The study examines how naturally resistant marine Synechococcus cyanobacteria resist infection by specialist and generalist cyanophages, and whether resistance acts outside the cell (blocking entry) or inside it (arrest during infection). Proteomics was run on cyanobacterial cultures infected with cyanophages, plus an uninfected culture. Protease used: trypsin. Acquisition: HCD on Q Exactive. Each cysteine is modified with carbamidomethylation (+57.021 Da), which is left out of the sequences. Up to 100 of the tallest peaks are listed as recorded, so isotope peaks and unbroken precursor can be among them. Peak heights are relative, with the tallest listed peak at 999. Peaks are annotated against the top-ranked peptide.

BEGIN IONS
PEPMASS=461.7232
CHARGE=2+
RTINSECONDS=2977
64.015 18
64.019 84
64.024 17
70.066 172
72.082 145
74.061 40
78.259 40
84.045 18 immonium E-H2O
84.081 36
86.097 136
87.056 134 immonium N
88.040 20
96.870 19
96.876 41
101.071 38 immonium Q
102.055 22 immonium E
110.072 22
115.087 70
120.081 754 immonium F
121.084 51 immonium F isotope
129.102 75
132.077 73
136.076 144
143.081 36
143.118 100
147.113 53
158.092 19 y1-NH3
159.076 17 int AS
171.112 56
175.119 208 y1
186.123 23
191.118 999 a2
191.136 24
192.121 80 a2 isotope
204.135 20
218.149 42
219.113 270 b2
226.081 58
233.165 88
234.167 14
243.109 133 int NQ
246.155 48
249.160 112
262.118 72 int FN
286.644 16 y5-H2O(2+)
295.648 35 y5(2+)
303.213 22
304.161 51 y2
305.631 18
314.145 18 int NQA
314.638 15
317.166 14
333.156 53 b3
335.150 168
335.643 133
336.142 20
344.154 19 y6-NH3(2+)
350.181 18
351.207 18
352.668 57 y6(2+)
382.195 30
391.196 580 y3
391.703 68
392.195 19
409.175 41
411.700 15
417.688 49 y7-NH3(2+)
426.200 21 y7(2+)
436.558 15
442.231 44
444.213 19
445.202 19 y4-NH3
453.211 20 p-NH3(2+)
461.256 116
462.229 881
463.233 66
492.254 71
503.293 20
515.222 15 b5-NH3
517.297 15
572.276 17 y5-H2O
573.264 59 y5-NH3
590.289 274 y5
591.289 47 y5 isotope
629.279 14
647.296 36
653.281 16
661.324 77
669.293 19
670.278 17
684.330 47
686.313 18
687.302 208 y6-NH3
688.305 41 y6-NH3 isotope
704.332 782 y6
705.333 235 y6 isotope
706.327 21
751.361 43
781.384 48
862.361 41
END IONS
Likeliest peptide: AFNQASER
Probability: 0.99
Runners-up: none found
Mods: none | Monoisotopic mass: 921.4304 Da | Explained intensity: 57% | Bond coverage: 6 of 7 | Measured neutral mass: 921.432 Da | Order not fixed by the main ion series: Q4-A5